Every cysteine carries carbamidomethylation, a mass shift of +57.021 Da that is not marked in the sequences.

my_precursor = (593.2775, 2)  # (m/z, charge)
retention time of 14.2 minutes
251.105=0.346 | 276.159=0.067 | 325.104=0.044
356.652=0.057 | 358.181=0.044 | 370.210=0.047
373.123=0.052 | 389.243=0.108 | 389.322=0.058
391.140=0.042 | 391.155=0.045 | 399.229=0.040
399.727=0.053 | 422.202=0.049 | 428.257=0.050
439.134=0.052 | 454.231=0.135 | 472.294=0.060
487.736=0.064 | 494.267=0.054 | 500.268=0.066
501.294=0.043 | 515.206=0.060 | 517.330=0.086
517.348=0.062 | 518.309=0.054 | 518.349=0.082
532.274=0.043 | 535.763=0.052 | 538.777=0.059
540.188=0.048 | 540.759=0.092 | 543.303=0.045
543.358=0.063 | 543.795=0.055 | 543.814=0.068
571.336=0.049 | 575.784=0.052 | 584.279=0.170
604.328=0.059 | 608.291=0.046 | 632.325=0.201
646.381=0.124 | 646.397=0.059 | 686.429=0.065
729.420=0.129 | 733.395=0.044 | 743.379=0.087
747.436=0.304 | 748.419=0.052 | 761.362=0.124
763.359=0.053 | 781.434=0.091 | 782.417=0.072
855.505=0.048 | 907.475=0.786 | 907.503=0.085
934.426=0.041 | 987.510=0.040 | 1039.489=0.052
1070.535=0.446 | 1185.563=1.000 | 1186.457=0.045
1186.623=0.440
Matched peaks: 251.105 a2, 276.159 y2, 389.243 y3, 439.134 b3, 454.231 y7++, 517.330 y4, 535.763 y8++, 540.188 b4, 584.279 precursor-H2O++, 646.381 y5, 729.420 y6-H2O, 747.436 y6, 907.475 y7, 1070.535 y8, 1185.563 precursor
Call: DYCTEKLEK
P(correct): 99%
Other contenders: none close
Monoisotopic mass: 1184.5383 Da
Error: +1.8 ppm
Explained intensity: 53%
Backbone bonds with an ion: 7 of 8
Precursor neutral mass: 1184.540 Da

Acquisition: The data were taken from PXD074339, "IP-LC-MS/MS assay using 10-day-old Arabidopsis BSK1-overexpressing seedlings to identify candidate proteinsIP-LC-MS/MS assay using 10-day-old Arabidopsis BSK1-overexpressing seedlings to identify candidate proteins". Species: Arabidopsis thaliana. Experimental condition: material: seedlings; time: 10 days; extract: anti-GFP immunoprecipitation. enzyme=trypsin. The instrument in this experiment was timsTOF Pro; ions were fragmented by CID.